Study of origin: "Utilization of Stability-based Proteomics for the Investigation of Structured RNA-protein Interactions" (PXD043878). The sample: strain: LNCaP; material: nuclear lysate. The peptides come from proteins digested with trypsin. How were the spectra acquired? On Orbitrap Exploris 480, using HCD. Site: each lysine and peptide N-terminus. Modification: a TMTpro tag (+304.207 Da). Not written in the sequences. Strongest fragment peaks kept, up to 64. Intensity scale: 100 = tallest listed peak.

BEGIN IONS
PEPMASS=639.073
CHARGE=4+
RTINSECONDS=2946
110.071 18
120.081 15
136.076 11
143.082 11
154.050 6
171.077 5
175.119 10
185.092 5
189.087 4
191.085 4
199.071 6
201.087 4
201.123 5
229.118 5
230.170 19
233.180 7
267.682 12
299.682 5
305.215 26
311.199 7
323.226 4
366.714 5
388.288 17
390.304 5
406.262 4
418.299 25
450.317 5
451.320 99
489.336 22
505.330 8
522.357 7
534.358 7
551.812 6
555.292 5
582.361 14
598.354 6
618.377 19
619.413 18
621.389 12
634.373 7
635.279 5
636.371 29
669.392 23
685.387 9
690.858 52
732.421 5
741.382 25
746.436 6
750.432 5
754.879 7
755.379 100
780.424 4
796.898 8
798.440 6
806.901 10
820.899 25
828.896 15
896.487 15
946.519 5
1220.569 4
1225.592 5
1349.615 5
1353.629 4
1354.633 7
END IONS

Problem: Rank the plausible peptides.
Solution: LAEQAERYDEM[Oxidation]VESMK
Probability correct: 0.99

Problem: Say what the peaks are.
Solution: 136.076 (Y immonium) | 201.087 (int. AE) | 201.123 (int. VE-CO) | 229.118 (int. VE) | 305.215 (cleaved tag) | 390.304 (a1) | 418.299 (b1) | 451.320 (y1) | 489.336 (b2) | 551.812 (b7²⁺) | 582.361 (y2) | 618.377 (b3) | 669.392 (y3) | 690.858 (b9²⁺) | 746.436 (b4) | 755.379 (b10²⁺) | 780.424 (y4-H2O) | 798.440 (y4) | 828.896 (b11²⁺) | 946.519 (b6)

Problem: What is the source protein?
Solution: 14-3-3 protein epsilon (YWHAE, P62258), residues 13 to 28.

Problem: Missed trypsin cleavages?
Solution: Total missed: 1 (after R7).